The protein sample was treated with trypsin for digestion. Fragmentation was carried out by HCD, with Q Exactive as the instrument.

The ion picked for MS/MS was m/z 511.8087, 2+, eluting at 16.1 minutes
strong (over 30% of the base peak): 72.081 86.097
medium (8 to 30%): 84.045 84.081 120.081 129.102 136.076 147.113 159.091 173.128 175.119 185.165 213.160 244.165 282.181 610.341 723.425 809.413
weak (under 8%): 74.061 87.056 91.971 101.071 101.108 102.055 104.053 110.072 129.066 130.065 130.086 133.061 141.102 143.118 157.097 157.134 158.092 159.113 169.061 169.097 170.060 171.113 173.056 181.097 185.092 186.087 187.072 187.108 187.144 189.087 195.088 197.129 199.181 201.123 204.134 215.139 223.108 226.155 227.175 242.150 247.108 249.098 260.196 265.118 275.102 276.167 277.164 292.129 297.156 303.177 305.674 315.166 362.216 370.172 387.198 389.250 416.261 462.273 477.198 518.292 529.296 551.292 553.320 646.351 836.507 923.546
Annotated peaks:
| m/z | ion |
|---|---|
| 175.119 | y1 |
| 303.177 | y2 |
| 416.261 | y3 |
| 553.320 | y4 |
| 277.164 | y4^2 |
| 610.341 | y5 |
| 305.674 | y5^2 |
| 723.425 | y6 |
| 362.216 | y6^2 |
| 836.507 | y7 |
| 923.546 | y8 |
| 462.273 | y8^2 |
| 187.108 | b2 |
| 158.092 | y1-17 |
| 169.097 | b2-18 |
| 282.181 | b3-18 |
| 159.113 | a2 |
| 143.118 | LG-28 internal |
| 171.113 | LG internal |
| 173.128 | SI-28 internal |
| 195.088 | GH internal |
| 199.181 | IL-28 internal |
| 201.123 | SI internal |
| 227.175 | IL internal |
| 242.150 | LQ internal |
| 72.081 | imm(V) |
| 84.045 | imm(Q-17) |
| 86.097 | imm(L/I) |
| 101.071 | imm(Q) |
| 110.072 | imm(H) |
Peptide: VSILGHLQR [high, 99%]
Modifications: none; Formula: C45H79N15O12; Theoretical neutral mass: 1021.6033 Da; Mass error: -0.4 ppm; Share of listed intensity explained: 52%; Bond coverage: 8 of 8; Neutral mass: 1021.603 Da; Order not shown by the fragments: none